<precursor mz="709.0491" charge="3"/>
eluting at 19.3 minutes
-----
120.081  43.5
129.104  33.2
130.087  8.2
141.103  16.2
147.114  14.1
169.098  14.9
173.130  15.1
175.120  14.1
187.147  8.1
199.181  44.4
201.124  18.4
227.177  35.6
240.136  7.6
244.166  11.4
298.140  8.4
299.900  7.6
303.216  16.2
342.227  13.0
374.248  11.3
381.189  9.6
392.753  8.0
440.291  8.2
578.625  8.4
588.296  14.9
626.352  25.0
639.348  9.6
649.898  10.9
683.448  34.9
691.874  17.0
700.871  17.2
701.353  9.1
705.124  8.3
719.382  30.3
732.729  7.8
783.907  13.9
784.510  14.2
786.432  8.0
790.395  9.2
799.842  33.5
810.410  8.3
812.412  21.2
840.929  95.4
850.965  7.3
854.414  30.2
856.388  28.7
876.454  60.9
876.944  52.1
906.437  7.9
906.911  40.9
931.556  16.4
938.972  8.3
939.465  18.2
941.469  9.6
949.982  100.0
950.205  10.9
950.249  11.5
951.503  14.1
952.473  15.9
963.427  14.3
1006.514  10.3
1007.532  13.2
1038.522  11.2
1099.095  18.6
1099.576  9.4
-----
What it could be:
- ILFAGGEGEPQNVAGRKPER [0.90]
PTMs: none; Formula: C92H149N29O29; Calculated mass: 2124.1076 Da; Mass error: +8.4 ppm; Matched intensity: 42%; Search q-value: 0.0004; Observed mass: 2124.125 Da; Residues whose order the peaks leave open: G8-E9, P10-E19
Peak annotations:
-----
120.081  43.5 imm F
129.104  33.2 none
130.087  8.2 none
141.103  16.2 none
147.114  14.1 none
169.098  14.9 none
173.130  15.1 none
175.120  14.1 y1
187.147  8.1 none
199.181  44.4 a2
201.124  18.4 none
227.177  35.6 b2
240.136  7.6 none
244.166  11.4 none
298.140  8.4 none
299.900  7.6 none
303.216  16.2 none
342.227  13.0 internal GRK
374.248  11.3 b3
381.189  9.6 none
392.753  8.0 none
440.291  8.2 none
578.625  8.4 none
588.296  14.9 none
626.352  25.0 y11^2+
639.348  9.6 none
649.898  10.9 none
683.448  34.9 none
691.874  17.0 none
700.871  17.2 none
701.353  9.1 none
705.124  8.3 none
719.382  30.3 y13^2+
732.729  7.8 none
783.907  13.9 y14^2+
784.510  14.2 none
786.432  8.0 none
790.395  9.2 b16-NH3^2+
799.842  33.5 none
810.410  8.3 none
812.412  21.2 y15^2+
840.929  95.4 y16^2+
850.965  7.3 none
854.414  30.2 none
856.388  28.7 none
876.454  60.9 y17^2+
876.944  52.1 none
906.437  7.9 none
906.911  40.9 none
931.556  16.4 none
938.972  8.3 none
939.465  18.2 none
941.469  9.6 y18-NH3^2+
949.982  100.0 y18^2+
950.205  10.9 none
950.249  11.5 none
951.503  14.1 none
952.473  15.9 none
963.427  14.3 none
1006.514  10.3 y19^2+
1007.532  13.2 none
1038.522  11.2 none
1099.095  18.6 none
1099.576  9.4 none
-----

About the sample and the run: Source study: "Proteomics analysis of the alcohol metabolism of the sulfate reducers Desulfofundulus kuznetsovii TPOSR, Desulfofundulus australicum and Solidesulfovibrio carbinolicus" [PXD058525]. Sample details: material: cells; genotype: wild type; treatment: electron donor: methanol; dose: 20 mM; medium: sulfate basal medium with cobalt and vitamin B12; time: mid-exponential phase. The digesting enzyme was trypsin. Instrument and fragmentation method: Orbitrap Exploris 480, HCD.